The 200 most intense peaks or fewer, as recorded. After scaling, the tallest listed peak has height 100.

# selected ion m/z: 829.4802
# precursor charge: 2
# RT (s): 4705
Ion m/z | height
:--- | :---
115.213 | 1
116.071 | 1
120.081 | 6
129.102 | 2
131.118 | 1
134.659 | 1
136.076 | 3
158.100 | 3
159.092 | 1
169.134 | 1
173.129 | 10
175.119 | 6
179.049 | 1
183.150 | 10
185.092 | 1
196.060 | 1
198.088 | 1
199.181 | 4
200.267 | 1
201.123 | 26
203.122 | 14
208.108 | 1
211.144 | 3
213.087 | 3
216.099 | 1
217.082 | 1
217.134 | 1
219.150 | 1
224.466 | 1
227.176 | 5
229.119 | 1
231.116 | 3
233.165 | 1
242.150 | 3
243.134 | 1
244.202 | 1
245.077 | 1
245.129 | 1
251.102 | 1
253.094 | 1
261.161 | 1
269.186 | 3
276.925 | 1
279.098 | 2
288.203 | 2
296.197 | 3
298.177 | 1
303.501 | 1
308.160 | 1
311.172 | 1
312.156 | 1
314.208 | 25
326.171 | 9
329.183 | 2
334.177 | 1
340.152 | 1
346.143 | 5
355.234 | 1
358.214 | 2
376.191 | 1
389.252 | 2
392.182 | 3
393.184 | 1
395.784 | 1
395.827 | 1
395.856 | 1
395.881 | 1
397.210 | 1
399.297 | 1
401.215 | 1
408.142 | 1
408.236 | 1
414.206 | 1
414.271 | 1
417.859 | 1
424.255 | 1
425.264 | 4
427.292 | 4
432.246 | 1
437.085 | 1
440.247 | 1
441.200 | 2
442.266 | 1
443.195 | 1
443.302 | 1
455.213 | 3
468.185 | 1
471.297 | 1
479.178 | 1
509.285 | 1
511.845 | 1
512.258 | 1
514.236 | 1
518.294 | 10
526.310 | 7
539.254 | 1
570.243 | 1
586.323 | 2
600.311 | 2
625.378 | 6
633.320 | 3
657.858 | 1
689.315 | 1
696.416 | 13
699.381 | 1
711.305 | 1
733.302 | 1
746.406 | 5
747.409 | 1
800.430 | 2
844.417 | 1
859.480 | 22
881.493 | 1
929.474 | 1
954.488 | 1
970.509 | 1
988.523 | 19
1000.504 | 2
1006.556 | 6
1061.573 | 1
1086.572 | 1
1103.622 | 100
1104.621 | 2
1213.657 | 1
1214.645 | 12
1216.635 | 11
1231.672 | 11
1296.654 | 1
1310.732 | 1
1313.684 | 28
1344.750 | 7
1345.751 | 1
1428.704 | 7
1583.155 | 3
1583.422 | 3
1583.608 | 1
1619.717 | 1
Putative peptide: SLLLQPFLLDETIR 99%
PTMs: none; Chemical formula: C77H128N18O22; Theoretical neutral mass: 1656.9451 Da; Mass error: +0.5 ppm; Bond coverage: 11 of 13; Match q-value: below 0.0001; Organism: Schistosoma mansoni; Measured neutral mass: 1656.946 Da
Ion assignments: 175.119 -> y1+; 288.203 -> y2+; 389.252 -> y3+; 518.294 -> y4+; 633.320 -> y5+; 746.406 -> y6+; 1006.556 -> y8+; 1103.622 -> y9+; 1231.672 -> y10+; 1344.750 -> y11+; 201.123 -> b2+; 314.208 -> b3+; 427.292 -> b4+; 1213.657 -> y10-H2O+; 1214.645 -> y10-NH3+; 296.197 -> b3-H2O+; 173.129 -> a2+; 399.297 -> a4+; 199.181 -> internal LL-CO; 217.082 -> internal DE-CO; 217.134 -> internal PF-CO; 227.176 -> internal LL; 229.119 -> internal LD; 233.165 -> internal FL-CO; 242.150 -> internal LQ; 245.077 -> internal DE; 245.129 -> internal PF; 261.161 -> internal FL; 355.234 -> internal LLQ; 358.214 -> internal PFL; 471.297 -> internal PFLL; 586.323 -> internal PFLLD; 120.081 -> immonium F; 747.409 -> y6+ 13C; 1104.621 -> y9+ 13C; 1345.751 -> y11+ 13C

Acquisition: Sample source (organism): Schistosoma mansoni. Recorded for this sample: material: esophageal fragment; time: adult, 45 days after mouse infection. The protein sample was treated with trypsin for digestion.